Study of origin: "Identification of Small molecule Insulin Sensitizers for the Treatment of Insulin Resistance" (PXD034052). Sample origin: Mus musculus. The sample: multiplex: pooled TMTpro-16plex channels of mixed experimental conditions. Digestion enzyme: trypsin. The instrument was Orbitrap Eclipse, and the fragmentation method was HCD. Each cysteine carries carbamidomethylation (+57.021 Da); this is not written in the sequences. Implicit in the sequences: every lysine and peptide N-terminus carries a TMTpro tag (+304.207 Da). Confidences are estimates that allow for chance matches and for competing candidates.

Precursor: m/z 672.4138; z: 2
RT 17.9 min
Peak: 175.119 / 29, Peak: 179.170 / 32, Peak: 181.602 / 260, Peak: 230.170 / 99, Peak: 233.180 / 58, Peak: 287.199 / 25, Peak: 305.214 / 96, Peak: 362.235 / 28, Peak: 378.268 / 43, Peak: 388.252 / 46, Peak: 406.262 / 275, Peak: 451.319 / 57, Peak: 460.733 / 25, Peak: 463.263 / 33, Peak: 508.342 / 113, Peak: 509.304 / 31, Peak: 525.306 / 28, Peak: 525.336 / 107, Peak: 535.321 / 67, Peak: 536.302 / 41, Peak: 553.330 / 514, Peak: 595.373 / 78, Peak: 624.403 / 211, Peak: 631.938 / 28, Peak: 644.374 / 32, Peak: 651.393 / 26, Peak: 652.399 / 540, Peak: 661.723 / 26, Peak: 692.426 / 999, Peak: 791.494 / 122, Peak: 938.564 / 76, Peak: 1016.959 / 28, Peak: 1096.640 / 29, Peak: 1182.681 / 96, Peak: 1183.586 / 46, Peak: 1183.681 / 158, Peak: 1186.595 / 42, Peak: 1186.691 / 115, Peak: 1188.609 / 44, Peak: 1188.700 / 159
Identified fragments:
451.319 y1+
508.342 y2+
595.373 y3+
692.426 y4+
791.494 y5+
938.564 y6+
406.262 b1+
553.330 b2+
652.399 b3+
535.321 b2-H2O+
378.268 a1+
525.336 a2+
624.403 a3+
305.214 whole tag
Match: TFVPSGK
Conf.: confident, 99%
PTMs: only the fixed ones | Precursor mass error: +1.8 ppm | Intensity explained: 68% | Bond coverage: 6 of 6 | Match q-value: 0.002 | Specificity: one end was not made by the enzyme | Order taken from the database: none